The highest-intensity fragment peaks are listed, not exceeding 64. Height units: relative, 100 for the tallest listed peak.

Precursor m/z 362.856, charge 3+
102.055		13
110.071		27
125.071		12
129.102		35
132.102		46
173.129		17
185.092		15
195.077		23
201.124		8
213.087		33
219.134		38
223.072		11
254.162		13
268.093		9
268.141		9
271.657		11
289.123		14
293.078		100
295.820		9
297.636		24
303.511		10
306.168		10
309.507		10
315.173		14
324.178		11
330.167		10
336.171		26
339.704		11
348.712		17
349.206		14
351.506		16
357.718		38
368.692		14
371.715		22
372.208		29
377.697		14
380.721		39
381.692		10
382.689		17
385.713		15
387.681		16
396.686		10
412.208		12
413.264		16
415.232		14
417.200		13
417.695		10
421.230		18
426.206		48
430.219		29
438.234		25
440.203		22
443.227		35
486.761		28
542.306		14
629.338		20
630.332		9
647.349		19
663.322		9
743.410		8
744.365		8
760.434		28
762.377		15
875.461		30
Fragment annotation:
132.102,y1
219.134,y2
760.434,y6
380.721,y6++
875.461,y7
438.234,y7++
486.761,y8++
201.124,y2-H2O
330.167,y3-H2O
743.410,y6-NH3
371.715,y6-H2O++
372.208,y6-NH3++
195.077,b2-NH3
297.636,b5-NH3++
426.206,b7-NH3++
413.264,int. QRK
542.306,int. QRKE
102.055,immonium E
Best candidate: NPDQRKESL, 0.99
Mods: none; Chemical formula: C44H75N15O17; Calculated monoisotopic mass: 1085.5465 Da; Cleavages seen: 5 of 8; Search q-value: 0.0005; Protein: F-box only protein 34 (FBXO34, Q9NWN3); Organism: Homo sapiens

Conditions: Species: Homo sapiens. The study asks whether HLA class I presents immunogenic cryptic peptides from noncoding genomic regions in ovarian cancer. HLA-I immunopeptidomics combined with RNA sequencing was applied to five metastatic ovarian tumors, and prioritized cryptic peptides were tested for stimulation of autologous CD8+ T cells. Sample details: clinical group: metastatic ovarian cancer; extract: HLA class I immunopeptidome. The peptides went into the measurement without being digested by a protease. The mass spectrometer used was Orbitrap Eclipse, with HCD as the fragmentation method.